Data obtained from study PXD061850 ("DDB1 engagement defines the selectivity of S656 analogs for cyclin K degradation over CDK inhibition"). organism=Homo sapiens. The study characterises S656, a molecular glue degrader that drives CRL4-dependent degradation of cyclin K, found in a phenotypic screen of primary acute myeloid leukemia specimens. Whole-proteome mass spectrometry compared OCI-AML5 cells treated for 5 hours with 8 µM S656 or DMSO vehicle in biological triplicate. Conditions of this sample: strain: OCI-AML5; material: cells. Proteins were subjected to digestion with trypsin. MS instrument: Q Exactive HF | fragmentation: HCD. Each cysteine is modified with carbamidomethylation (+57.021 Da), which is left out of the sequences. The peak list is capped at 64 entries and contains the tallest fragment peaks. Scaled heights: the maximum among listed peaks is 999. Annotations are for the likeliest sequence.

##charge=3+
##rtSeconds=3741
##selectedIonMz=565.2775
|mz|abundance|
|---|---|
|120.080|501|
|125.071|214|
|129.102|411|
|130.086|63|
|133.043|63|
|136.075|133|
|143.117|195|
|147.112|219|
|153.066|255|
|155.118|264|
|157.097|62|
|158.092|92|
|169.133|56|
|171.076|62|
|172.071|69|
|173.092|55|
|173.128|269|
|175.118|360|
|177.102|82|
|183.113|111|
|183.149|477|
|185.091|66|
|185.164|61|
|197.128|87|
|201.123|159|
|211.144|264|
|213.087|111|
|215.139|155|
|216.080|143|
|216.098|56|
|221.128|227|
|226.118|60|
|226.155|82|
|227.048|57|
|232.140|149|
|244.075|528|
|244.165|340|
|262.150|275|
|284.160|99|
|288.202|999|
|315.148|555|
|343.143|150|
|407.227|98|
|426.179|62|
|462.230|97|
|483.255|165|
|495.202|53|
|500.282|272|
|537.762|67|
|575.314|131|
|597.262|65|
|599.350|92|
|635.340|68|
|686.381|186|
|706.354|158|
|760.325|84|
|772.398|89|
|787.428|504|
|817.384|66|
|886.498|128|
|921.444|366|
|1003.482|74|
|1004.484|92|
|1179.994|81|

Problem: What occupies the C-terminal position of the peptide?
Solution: Lysine [K].

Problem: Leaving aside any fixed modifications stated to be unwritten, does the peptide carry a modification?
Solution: No, there is none to report.

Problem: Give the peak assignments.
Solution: y1+ = 147.112, y2+ = 244.165, y3+ = 407.227, y5+ = 635.340, y6+ = 772.398, y9+ = 1003.482, y10++ = 537.762, b2+ = 201.123, y1-H2O+ = 129.102, y1-NH3+ = 130.086, y2-H2O+ = 226.155, b2-H2O+ = 183.113, b3-H2O+ = 284.160, b9-H2O+ = 817.384, a2+ = 173.128, internal AGS = 216.098, immonium F = 120.080, immonium Y = 136.075, y9+ isotope = 1004.484

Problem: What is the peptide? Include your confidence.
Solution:
#1 LSTFGNAGSSHLDYPK (confidence 0.99)

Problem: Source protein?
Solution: Cell cycle checkpoint protein RAD1 (RAD1, O60671), residues 190 to 205.

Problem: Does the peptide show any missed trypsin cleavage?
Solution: Zero.

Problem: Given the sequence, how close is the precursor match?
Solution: The m/z calculates to 565.2775, so the error is 0.0 ppm.

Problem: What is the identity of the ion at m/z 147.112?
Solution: Ion y1+ is the peak at m/z 147.112: the last residue (K), charge 1+.